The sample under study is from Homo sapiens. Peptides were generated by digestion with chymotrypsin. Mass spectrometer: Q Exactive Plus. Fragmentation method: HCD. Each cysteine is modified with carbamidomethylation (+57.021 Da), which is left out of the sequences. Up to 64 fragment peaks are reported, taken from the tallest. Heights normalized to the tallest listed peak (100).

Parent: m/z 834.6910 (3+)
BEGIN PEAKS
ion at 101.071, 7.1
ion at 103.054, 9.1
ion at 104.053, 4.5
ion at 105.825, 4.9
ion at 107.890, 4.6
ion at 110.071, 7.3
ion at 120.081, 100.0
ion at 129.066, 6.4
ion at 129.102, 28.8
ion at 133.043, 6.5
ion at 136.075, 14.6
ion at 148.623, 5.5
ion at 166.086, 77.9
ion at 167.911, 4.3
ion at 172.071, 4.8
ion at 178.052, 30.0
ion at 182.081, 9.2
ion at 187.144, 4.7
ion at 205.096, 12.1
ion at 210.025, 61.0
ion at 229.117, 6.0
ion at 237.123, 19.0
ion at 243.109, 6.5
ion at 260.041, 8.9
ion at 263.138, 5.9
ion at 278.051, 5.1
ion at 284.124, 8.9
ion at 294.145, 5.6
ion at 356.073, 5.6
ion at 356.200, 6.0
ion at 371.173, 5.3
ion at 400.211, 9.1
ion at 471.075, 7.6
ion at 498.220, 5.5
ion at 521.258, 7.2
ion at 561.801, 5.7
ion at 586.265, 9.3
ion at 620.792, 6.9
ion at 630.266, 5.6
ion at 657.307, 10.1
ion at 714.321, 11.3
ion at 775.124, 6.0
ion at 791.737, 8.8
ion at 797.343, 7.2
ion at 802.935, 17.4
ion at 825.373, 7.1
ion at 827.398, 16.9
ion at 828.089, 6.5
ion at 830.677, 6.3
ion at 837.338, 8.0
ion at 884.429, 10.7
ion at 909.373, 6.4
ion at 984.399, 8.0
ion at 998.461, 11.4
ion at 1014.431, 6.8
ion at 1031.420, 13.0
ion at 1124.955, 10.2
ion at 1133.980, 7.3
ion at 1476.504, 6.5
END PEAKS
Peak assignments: 166.086 [y1+] | 237.123 [y2+] | 294.145 [y3+] | 172.071 [b2+] | 586.265 [b7+] | 657.307 [b8+] | 714.321 [b9+] | 827.398 [b10+] | 884.429 [b11+] | 998.461 [b12+] | 620.792 [b14++] | 1031.420 [b23++] | 1124.955 [b25-NH3++] | 129.066 [internal GA] | 205.096 [internal FG] | 243.109 [internal NQ] | 101.071 [imm. Q] | 104.053 [imm. M] | 120.081 [imm. F]
ID: GNSRGGGAGLGNNQGSNMGGGM(ox)NFGAF (0.45) or GNSRGGGAGLGNNQGSNM(ox)GGGMNFGAF (0.45)
Protein: TAR DNA-binding protein 43 (TARDBP, Q13148) | Measured neutral mass: 2501.051 Da